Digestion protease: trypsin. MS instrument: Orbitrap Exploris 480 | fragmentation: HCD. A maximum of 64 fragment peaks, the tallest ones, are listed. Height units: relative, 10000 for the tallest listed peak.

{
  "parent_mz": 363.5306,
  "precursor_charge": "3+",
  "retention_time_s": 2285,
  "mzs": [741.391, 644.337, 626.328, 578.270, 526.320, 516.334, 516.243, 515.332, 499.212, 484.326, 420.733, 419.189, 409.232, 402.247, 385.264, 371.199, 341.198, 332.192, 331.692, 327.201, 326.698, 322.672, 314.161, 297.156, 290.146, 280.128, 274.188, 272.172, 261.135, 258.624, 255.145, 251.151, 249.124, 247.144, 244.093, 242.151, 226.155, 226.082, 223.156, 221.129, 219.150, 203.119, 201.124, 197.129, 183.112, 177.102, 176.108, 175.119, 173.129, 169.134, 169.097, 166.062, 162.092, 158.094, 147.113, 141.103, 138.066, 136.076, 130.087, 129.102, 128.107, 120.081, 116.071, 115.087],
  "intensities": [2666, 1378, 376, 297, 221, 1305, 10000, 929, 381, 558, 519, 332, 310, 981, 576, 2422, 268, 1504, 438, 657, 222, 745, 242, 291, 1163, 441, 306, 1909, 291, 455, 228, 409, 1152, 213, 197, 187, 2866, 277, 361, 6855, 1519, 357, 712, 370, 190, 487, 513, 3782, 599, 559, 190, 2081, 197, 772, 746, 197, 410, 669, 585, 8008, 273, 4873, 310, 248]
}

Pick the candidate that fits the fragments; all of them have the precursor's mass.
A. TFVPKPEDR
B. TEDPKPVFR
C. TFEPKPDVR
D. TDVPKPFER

A, namely TFVPKPEDR.

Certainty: 0.99
Explained peaks: 175.12 is y1; 290.15 is y2; 419.19 is y3; 516.24 is y4; 258.62 is y4++; 644.34 is y5; 322.67 is y5++; 741.39 is y6; 371.20 is y6++; 420.73 is y7++; 249.12 is b2; 158.09 is y1-NH3; 499.21 is y4-NH3; 626.33 is y5-H2O; 314.16 is y5-NH3++; 326.70 is b6-H2O++; 221.13 is a2; 169.13 is internal VP-CO; 197.13 is internal VP; 219.15 is internal FV-CO; 226.16 is internal PK; 247.14 is internal FV; 120.08 is imm(F)